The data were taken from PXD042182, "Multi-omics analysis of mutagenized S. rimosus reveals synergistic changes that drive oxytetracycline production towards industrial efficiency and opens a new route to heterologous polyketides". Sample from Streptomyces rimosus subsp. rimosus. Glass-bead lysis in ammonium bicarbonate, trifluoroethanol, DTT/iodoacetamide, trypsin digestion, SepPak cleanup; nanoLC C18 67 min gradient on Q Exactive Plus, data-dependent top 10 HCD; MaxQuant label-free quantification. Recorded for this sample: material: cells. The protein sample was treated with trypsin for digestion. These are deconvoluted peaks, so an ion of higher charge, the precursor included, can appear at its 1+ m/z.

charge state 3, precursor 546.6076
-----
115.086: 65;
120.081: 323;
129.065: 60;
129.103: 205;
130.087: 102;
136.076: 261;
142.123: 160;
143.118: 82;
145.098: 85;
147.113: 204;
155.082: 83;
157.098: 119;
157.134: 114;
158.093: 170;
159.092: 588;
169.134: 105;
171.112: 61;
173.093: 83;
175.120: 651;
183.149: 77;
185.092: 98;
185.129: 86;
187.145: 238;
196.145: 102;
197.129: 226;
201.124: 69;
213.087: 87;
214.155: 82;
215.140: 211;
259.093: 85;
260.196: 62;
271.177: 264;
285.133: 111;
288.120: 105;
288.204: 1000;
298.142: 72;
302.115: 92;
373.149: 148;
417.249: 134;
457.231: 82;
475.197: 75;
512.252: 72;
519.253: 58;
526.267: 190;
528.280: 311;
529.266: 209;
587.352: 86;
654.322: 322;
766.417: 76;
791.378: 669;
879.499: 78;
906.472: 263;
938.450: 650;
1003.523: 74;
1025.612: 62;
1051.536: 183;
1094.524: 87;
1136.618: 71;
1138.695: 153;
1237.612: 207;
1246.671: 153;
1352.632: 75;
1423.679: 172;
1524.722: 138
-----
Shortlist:
- ITADWLFHQYTSR [very strong]
Modifications: none | Elemental formula: C76H108N20O21 | Matched intensity: 53% | Source protein: Autolytic lysozyme (lyc1, A0ABY3YZY3) | Protein positions: 150-162 | Taxon: Streptomyces rimosus | Observed mass: 1636.801 Da
Ions assigned:
120.081 imm F
136.076 imm Y
145.098 int(TA-CO)
155.082 int(TA-H2O)
158.093 y1-NH3+
159.092 imm W
173.093 int(TA)
175.120 y1+
187.145 a2+
197.129 b2-H2O+
215.140 b2+
285.133 int(FH)
288.120 int(TAD)
302.115 int(DW)
373.149 int(ADW)
526.267 y4+
654.322 y5+
791.378 y6+
938.450 y7+
1051.536 y8+
1237.612 y9+
1352.632 y10+
1423.679 y11+
1524.722 y12+